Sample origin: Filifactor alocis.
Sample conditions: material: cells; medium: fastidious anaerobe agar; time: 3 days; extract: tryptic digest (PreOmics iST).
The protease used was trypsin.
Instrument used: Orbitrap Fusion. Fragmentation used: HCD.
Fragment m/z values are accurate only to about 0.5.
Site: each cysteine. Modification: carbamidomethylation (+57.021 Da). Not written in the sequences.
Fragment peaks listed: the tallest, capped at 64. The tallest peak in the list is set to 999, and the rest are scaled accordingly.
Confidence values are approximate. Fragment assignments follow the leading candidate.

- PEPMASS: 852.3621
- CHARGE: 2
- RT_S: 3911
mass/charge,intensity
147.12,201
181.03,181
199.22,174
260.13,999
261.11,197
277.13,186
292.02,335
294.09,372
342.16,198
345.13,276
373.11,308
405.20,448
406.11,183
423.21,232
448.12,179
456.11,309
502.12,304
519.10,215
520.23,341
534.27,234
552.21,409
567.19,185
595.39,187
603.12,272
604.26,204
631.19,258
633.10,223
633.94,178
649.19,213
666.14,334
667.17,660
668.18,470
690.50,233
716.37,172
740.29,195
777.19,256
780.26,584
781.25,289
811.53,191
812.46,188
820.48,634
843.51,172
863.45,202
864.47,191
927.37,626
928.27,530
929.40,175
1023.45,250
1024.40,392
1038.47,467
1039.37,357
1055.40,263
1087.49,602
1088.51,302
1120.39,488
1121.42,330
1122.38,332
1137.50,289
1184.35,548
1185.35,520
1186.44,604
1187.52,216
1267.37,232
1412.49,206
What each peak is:
y1	147.12
b3	260.13
y2-NH3	277.13
y2	294.09
a4	345.13
b4	373.11
y3	423.21
b5-H2O	502.12
b5	520.23
y4-H2O	534.27
y4	552.21
b6-H2O	631.19
b6	649.19
y10++	666.14
y5	667.17
b7	777.19
y6	780.26
y6 isotope	781.25
p-H2O++	843.51
y7	927.37
y8	1055.40
y9	1184.35
Possible identities: {"SGDLM(+15.99)EQFLDEEM(+15.99)K": "confident, 99%"}
Error: +1.8 ppm; Bonds covered: 11 of 13; Protein match: Metallo-beta-lactamase domain protein (HMPREF0389_01463, D6GTM5); Position in protein: 354-367; Protein's organism: Filifactor alocis; Measured neutral mass: 1702.710 Da